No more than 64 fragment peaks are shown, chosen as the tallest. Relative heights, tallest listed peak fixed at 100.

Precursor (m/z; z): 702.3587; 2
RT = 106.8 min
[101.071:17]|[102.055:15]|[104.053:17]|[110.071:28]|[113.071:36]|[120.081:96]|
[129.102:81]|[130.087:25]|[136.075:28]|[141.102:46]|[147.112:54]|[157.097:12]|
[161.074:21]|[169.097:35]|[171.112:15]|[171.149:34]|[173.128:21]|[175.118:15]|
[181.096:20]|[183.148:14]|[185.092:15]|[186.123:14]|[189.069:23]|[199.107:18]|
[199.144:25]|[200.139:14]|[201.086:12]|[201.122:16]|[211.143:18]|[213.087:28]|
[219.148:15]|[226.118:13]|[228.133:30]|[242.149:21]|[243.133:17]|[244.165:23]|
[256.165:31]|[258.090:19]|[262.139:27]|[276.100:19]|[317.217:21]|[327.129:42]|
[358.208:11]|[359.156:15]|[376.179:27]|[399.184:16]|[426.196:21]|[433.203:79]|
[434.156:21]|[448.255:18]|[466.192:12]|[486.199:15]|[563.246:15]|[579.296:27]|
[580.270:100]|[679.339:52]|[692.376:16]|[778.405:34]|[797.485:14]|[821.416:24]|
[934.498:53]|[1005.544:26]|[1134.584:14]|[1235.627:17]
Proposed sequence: APTEALEIMMGLK
Reliability: secure, 99%
Modifications: none
Calculated monoisotopic mass: 1402.7200 Da
Backbone bonds with an ion: 10 of 12
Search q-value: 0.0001
Taxon: Felis catus
Order taken from the database: A1-P2, G11-L12
Annotation:
[101.071:17] ?|[102.055:15] imm. E|[104.053:17] imm. M|[110.071:28] ?|[113.071:36] ?|[120.081:96] ?|
[129.102:81] y1-H2O|[130.087:25] y1-NH3|[136.075:28] ?|[141.102:46] a2|[147.112:54] y1|[157.097:12] ?|
[161.074:21] ?|[169.097:35] b2|[171.112:15] ?|[171.149:34] ?|[173.128:21] ?|[175.118:15] ?|
[181.096:20] ?|[183.148:14] ?|[185.092:15] ?|[186.123:14] ?|[189.069:23] ?|[199.107:18] ?|
[199.144:25] ?|[200.139:14] ?|[201.086:12] ?|[201.122:16] ?|[211.143:18] ?|[213.087:28] ?|
[219.148:15] ?|[226.118:13] ?|[228.133:30] ?|[242.149:21] a3|[243.133:17] ?|[244.165:23] ?|
[256.165:31] ?|[258.090:19] ?|[262.139:27] ?|[276.100:19] ?|[317.217:21] y3|[327.129:42] ?|
[358.208:11] ?|[359.156:15] ?|[376.179:27] ?|[399.184:16] b4|[426.196:21] ?|[433.203:79] ?|
[434.156:21] ?|[448.255:18] y4|[466.192:12] ?|[486.199:15] ?|[563.246:15] ?|[579.296:27] y5|
[580.270:100] ?|[679.339:52] ?|[692.376:16] y6|[778.405:34] ?|[797.485:14] ?|[821.416:24] y7|
[934.498:53] y8|[1005.544:26] y9|[1134.584:14] y10|[1235.627:17] y11
Probable co-eluting peptide: GMSLNLEPDNVGVVVFGNDK, charge 3, m/z 702.01; its peaks: 189.07 is b2, 262.14 is y2, 276.10 is b3, 376.18 is y3, 433.20 is y4, 580.27 is y5, 679.34 is y6, 778.41 is y7

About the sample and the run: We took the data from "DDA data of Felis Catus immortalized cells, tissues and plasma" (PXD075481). Organism of origin: Felis catus. Sample conditions: material: brain tissue; health: healthy. The peptides come from proteins digested with trypsin. Fragmentation: HCD; instrument: Q Exactive HF.